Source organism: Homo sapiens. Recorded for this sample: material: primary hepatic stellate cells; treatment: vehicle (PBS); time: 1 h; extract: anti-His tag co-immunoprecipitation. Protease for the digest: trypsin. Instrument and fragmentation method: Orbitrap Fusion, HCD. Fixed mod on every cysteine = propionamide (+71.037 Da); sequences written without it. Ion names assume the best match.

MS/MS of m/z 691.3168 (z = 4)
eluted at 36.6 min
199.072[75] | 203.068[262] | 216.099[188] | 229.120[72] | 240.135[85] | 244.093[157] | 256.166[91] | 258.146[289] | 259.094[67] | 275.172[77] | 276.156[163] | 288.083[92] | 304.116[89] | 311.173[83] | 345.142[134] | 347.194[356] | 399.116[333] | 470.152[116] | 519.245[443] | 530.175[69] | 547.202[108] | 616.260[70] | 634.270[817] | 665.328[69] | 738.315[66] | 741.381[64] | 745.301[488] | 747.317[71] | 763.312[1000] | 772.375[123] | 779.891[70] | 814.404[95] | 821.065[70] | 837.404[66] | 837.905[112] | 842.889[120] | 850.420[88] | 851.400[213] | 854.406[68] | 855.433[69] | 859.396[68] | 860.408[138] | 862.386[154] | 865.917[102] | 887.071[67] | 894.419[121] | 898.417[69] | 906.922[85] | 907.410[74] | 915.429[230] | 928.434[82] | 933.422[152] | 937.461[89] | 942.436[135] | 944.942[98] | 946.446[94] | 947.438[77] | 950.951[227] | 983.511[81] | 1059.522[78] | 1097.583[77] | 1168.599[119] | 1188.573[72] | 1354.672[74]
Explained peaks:
m/z 276.16: y2
m/z 347.19: y3
m/z 519.25: y5
m/z 634.27: y6
m/z 763.31: y7
m/z 862.39: y8
m/z 933.42: y9
m/z 779.89: y14^2+
m/z 837.40: y15^2+
m/z 203.07: b2
m/z 304.12: b3
m/z 547.20: b5
m/z 738.32: b12^2+
m/z 851.40: b14^2+
m/z 915.43: b15^2+
m/z 950.95: b16^2+
m/z 258.15: y2-H2O
m/z 616.26: y6-H2O
m/z 745.30: y7-H2O
m/z 530.18: b5-NH3
m/z 842.89: b14-NH3^2+
m/z 906.92: b15-NH3^2+
m/z 942.44: b16-NH3^2+
m/z 216.10: int TN
m/z 229.12: int VE
m/z 244.09: int NE
m/z 288.08: int N[Deamidated]GD
m/z 345.14: int TNE
m/z 837.91: y15^2+ iso1
Top candidate: SDTNEWNKNDDRLLQAVEN[Deamidated]GDAEK
Chance of being right: 0.99
Molecular formula: C113H176N34O47
Backbone bonds with an ion: 14 of 23
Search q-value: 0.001
Protein: Ankycorbin (RAI14, Q9P0K7)
Organism: Homo sapiens
Measured neutral mass: 2761.238 Da